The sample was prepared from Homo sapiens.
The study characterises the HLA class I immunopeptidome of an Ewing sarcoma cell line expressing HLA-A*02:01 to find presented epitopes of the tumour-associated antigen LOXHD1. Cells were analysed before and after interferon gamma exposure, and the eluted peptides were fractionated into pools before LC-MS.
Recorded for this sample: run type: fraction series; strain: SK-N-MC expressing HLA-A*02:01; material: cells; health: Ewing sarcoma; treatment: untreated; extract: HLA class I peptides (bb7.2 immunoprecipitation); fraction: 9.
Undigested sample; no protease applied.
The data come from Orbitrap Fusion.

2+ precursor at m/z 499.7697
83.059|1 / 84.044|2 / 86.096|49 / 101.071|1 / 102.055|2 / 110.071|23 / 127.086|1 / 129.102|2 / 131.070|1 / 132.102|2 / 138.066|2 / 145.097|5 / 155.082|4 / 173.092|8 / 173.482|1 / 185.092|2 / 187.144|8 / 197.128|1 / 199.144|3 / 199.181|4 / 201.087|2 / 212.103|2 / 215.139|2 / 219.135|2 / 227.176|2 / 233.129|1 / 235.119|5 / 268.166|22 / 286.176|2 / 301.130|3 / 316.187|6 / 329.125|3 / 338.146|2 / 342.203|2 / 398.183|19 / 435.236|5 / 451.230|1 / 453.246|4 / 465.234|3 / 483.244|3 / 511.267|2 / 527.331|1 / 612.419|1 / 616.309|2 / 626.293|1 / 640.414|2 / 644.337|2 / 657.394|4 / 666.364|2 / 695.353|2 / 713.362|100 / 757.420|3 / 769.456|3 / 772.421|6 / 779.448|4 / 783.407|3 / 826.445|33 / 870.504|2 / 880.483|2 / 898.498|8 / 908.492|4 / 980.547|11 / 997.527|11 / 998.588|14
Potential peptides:
1. ATIPYHPSL (prob. 0.99)
Modified residues: none
Bonds covered: 7 of 8
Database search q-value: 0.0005
Protein: Poly(rC)-binding protein 4 (PCBP4, P57723)
Residues: 178-186
Precursor neutral mass: 997.525 Da
Marked peaks: 713.362 y6+ | 86.096 imm L/I | 826.445 y7+ | 110.071 imm H | 268.166 b3-H2O+ | 398.183 internal PYH | 173.092 b2+ | 187.144 internal TI-CO | 316.187 y3+ | 145.097 a2+ | 235.119 internal HP | 435.236 y4-H2O+ | 155.082 b2-H2O+ | 453.246 y4+ | 301.130 internal YH | 286.176 b3+ | 215.139 internal TI | 695.353 y6-H2O+ | 511.267 internal IPYH | 616.309 y5+ | 132.102 y1+ | 219.135 y2+ | 185.092 internal PS | 197.128 internal TI-H2O